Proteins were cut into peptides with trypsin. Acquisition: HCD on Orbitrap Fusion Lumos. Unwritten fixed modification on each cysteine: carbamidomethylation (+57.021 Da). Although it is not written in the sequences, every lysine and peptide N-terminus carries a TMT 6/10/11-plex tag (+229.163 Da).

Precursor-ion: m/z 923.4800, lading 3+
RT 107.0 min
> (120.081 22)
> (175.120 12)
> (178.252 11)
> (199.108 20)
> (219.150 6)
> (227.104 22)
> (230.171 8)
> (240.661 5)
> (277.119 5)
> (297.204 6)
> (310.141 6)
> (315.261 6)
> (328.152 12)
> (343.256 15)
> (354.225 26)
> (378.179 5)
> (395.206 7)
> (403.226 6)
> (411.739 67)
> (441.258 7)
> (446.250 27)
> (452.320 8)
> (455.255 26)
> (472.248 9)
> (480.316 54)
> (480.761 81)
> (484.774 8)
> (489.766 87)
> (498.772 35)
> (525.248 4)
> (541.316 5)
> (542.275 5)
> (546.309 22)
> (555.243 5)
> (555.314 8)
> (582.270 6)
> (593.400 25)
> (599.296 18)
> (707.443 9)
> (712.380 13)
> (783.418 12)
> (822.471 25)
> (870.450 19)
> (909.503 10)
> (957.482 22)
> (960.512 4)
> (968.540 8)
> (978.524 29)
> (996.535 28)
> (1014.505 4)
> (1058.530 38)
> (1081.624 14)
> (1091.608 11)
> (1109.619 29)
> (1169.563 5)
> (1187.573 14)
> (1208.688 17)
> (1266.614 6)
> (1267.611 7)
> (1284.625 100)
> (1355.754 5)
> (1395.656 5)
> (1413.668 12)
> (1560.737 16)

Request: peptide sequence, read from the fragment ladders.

For precursor m/z 923.4800 and charge 3+: neutral mass 2767.418 Da.

y ions: C-terminus first, starting mass water plus a proton (19.018):
y1 175.120: +156.102 = R
y3 395.206: +220.086 = a gap that could be G + Y
y4 542.275: +147.069 = F
y5 599.296: +57.021 = G
y6 712.380: +113.084 = L/I
y7 783.418: +71.038 = A
y8 870.450: +87.032 = S
y9 957.482: +87.032 = S
y10 1058.530: +101.048 = T
y11 1187.573: +129.043 = E
y12 1284.625: +97.052 = P
y13 1413.668: +129.043 = E
y14 1560.737: +147.069 = F
The last y ion falls 1207.69 short of MH+, which corresponds to an unresolved gap

b ions read from the N-terminal end; the starting point is a proton (1.007):
b1 343.256: +342.249 = L/I with the terminal +229.16
b2 480.316: +137.060 = H
b3 593.400: +113.084 = L/I
b4 707.443: +114.043 = N
b5 822.471: +115.028 = D
b6 909.503: +87.032 = S
b7 996.535: +87.032 = S
b8 1109.619: +113.084 = L/I
b9 1208.688: +99.069 = V
b10 1355.754: +147.066 = F

Partial sequence: LHLNDSSLVFEPETSSALGF[gap 220.086]R. I and L are not distinguished.

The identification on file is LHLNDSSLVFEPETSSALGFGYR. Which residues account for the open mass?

220.086 Da is GY, whose residues add up to 220.085.
Peptide mass: 2767.402 Da (calculated).

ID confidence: firm
Identified fragments: 1284.625 y(12); 489.766 b(7)-H2O^2; 411.739 b(5)^2; 480.316 b(2); 1058.530 y(10); 498.772 b(7)^2; 978.524 b(7)-H2O; 1109.619 b(8); 996.535 b(7); 446.250 b(6)-H2O^2; 455.255 b(6)^2; 354.225 b(4)^2; 593.400 b(3); 822.471 b(5); 546.309 b(8)-H2O^2; 227.104 internal-EP; 957.482 y(9); 120.081 imm(F); 199.108 internal-EP-CO; 870.450 y(8); 599.296 y(5); 1208.688 b(9); 1560.737 y(14); 343.256 b(1); 1081.624 a(8); 1187.573 y(11); 712.380 y(6); 175.120 y(1); 328.152 internal-PET; 783.418 y(7); 1413.668 y(13); 1091.608 b(8)-H2O; 909.503 b(6); 707.443 b(4); 968.540 a(7); 555.314 b(8)^2; 230.171 tag ion; 452.320 a(2); 395.206 y(3); 1267.611 y(12)-NH3; 310.141 internal-PET-H2O; 297.204 b(3)^2; 582.270 y(5)-NH3; 403.226 b(5)-NH3^2; 1266.614 y(12)-H2O; 315.261 a(1); 240.661 b(2)^2; 1355.754 b(10); 1395.656 y(13)-H2O; 378.179 y(3)-NH3; 277.119 internal-FE; 1169.563 y(11)-H2O; 542.275 y(4); 525.248 y(4)-NH3